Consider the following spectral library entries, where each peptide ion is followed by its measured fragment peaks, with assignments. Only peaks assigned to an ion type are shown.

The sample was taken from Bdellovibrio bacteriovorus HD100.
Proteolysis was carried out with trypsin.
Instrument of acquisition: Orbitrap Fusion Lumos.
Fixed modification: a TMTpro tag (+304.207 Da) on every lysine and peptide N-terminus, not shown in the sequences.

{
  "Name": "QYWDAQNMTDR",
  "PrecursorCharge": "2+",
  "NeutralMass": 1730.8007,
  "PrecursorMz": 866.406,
  "mz": [835.371,897.440,433.272,175.119,1299.539,596.334,1136.482,1557.680,950.396,405.276,857.885,305.213,968.474,782.410,1096.536,273.118,933.368,619.248,754.417,391.192],
  "intensity": [100,39,38,31,25,17,16,16,12,10,9,8,8,7,7,6,5,4,4,4],
  "assignment": ["y7","b4","b1","y1","y10","b2","y9","b10","y8","a1","parent-NH3²⁺","whole tag","b5","b3","b6","y2-NH3","y8-NH3","y5-NH3","a3","y3"]
}
Match confidence: 99%

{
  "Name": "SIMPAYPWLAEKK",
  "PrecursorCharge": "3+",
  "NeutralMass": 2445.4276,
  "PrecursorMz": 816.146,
  "mz": [636.368,967.523,804.459,740.461,451.320,505.330,1479.915,1083.704,392.246,305.215,906.039,939.526,542.354,883.620,598.894,821.991,284.139,256.143,1811.060,1196.781,1012.656,608.373],
  "intensity": [100,64,63,62,53,46,36,29,28,24,23,20,16,14,13,13,13,13,12,10,10,10],
  "assignment": ["b3","b6","b5","y7²⁺","y1","b2","y7","y4","b1","whole tag","y10²⁺","a6","y4²⁺","y2","y5²⁺","y8²⁺","int(PW)","int(PW-CO)","y10","y5","y3","a3"]
}
Match confidence: 99%

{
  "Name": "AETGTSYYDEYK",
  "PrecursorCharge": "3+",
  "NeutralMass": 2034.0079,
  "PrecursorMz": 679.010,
  "mz": [451.320,136.075,614.383,833.432,851.443,858.445,663.362,764.410,505.294,743.426,606.342,1014.505,305.215,376.251,996.495,746.400,279.097,986.512,725.414,245.076,1021.510],
  "intensity": [100,92,59,48,44,28,23,22,21,20,19,17,14,13,12,11,10,9,9,8,8],
  "assignment": ["y1","immonium Y","y2","b6-H2O","b6","y4","b4","b5","b2","y3","b3","b7","whole tag","b1","b7-H2O","b5-H2O","int(YD)","a7","y3-H2O","int(DE)","y5"]
}
Match confidence: 99%

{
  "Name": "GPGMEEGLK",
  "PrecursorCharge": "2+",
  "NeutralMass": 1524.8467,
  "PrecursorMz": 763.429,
  "mz": [451.321,1164.620,362.236,621.424,1075.536,905.437,305.214,776.388,516.311,962.455,750.462,582.817,647.348,754.417,879.510,564.402,619.351],
  "intensity": [100,96,74,67,64,52,46,32,31,31,27,23,22,22,18,16,15],
  "assignment": ["y1","y8","b1","y3","b8","b6","whole tag","b5","b3","b7","y4","y8²⁺","b4","parent-H2O²⁺","y5","y2","a4"]
}
Match confidence: 99%

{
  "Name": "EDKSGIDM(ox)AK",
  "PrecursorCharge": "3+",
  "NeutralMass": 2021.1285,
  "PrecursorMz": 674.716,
  "mz": [653.383,677.378,549.283,605.395,451.319,522.356,563.323,705.433,305.215,720.421,434.257,737.432,784.419,1353.741],
  "intensity": [100,22,12,12,10,7,6,6,5,5,5,4,4,4],
  "assignment": ["parent-CH4SO³⁺","b7²⁺","b2","y3-CH4SO","y1","y2","b5²⁺","y8-CH4SO²⁺","whole tag","y4-CH4SO","b1","y8²⁺","y4","b7"]
}
Match confidence: 99%